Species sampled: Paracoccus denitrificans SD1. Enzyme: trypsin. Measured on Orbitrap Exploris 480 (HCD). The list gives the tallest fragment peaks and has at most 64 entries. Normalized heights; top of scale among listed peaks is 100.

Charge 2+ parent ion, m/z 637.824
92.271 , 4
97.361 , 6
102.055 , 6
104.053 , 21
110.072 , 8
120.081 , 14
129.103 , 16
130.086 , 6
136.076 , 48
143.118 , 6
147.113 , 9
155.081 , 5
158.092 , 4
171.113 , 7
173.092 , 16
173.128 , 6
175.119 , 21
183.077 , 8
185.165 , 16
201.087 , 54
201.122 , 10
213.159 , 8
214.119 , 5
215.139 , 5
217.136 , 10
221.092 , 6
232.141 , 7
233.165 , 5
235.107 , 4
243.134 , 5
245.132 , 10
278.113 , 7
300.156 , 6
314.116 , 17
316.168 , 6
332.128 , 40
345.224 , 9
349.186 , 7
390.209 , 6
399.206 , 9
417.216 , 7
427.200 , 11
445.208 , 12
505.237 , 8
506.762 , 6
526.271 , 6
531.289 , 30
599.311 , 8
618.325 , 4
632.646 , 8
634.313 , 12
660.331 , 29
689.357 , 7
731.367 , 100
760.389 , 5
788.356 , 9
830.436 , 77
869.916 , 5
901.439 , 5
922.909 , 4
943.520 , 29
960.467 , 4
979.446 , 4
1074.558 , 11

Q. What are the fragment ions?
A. {"175.119": "y1+", "232.141": "y2+", "345.224": "y3+", "531.289": "y5+", "660.331": "y6+", "731.367": "y7+", "830.436": "y8+", "943.520": "y9+", "1074.558": "y10+", "201.087": "b2+", "332.128": "b3+", "445.208": "b4+", "158.092": "y1-NH3+", "183.077": "b2-H2O+", "314.116": "b3-H2O+", "427.200": "b4-H2O+", "526.271": "b5-H2O+", "102.055": "a1+", "173.092": "a2+", "417.216": "a4+", "143.118": "internal-VA-CO", "171.113": "internal-VA", "185.165": "internal-LV-CO", "213.159": "internal-LV", "215.139": "internal-EI-CO", "217.136": "internal-ML-CO", "243.134": "internal-EI", "245.132": "internal-ML", "300.156": "internal-VAE", "316.168": "internal-AML", "104.053": "imm. M"}

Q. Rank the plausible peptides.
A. EAMLVAEGEIGR, confident

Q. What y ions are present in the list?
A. y1, y2, y3, y5, y6, y7, y8, y9 and y10.

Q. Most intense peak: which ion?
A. That's y7+ at m/z 731.367, in other words the last 7 residues (AEGEIGR), charge 1+.